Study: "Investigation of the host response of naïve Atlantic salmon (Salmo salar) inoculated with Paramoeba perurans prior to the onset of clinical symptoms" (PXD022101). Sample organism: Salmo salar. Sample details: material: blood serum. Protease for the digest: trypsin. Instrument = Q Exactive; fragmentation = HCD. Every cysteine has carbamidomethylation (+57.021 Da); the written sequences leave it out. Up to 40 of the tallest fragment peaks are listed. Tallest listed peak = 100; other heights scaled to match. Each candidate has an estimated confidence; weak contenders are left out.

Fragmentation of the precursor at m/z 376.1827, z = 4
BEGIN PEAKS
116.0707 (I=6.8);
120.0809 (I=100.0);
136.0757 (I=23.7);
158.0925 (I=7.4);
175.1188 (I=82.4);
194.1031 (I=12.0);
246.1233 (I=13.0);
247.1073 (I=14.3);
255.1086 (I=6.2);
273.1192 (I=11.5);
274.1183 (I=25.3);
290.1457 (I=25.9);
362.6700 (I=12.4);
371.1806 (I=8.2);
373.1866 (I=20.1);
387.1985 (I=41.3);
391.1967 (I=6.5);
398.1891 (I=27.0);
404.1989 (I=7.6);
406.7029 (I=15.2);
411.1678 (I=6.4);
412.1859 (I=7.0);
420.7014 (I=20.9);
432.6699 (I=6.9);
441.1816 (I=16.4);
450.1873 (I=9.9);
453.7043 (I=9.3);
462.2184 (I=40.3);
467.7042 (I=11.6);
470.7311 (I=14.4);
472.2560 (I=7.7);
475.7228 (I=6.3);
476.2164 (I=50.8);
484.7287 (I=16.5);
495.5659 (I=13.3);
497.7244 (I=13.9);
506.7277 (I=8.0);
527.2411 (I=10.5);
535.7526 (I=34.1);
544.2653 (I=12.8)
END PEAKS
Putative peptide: no peptide assigned